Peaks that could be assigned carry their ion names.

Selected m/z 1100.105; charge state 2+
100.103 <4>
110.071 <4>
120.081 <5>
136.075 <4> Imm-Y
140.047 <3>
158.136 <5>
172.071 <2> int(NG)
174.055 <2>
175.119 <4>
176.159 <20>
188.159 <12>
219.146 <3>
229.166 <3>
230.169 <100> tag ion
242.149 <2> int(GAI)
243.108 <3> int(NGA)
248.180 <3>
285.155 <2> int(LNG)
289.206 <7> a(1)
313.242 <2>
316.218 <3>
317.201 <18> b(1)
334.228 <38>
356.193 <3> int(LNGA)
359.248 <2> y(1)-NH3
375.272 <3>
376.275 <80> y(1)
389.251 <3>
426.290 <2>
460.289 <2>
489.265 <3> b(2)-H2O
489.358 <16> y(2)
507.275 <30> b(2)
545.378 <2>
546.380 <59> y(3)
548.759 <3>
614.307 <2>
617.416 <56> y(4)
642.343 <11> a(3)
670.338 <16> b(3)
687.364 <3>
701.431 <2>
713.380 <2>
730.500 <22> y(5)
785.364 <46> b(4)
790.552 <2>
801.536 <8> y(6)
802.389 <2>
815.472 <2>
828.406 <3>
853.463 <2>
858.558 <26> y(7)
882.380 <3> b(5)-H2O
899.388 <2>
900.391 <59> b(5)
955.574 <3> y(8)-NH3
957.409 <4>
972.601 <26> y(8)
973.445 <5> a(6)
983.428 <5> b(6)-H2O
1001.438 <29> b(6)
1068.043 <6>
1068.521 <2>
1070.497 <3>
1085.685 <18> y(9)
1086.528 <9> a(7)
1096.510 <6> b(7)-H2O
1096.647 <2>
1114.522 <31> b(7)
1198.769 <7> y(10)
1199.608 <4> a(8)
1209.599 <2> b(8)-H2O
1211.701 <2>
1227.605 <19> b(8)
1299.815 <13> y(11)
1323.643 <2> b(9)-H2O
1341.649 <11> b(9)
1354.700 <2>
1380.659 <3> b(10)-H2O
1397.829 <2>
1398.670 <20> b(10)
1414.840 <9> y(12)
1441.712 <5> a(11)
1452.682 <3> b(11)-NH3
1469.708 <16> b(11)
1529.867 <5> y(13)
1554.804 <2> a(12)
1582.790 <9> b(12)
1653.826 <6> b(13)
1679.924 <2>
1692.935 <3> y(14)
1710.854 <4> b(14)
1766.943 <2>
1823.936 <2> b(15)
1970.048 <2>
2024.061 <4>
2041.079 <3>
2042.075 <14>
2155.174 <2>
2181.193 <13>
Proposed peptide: [+229.1629]-SW[+3.9949]YDDTLLNGAIAGIK[+229.1629]
P(correct): 90%
Modifications: a TMT 6/10/11-plex tag on the N-terminus, oxidation to kynurenine on W2 and a TMT 6/10/11-plex tag on K16 | Molecular formula: C94[13C]8H161N21[15N]2O30 | Theoretical neutral mass: 2198.1989 Da | Explained intensity: 80% | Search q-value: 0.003 | Observed mass: 2198.195 Da | Residues the ladder does not order: none

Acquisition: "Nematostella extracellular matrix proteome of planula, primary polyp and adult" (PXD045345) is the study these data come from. The specimen is from Nematostella vectensis. Recorded for this sample: material: decellularized mesoglea (extracellular matrix). The proteins had been digested by trypsin. The mass spectrometer used for acquisition was Q Exactive.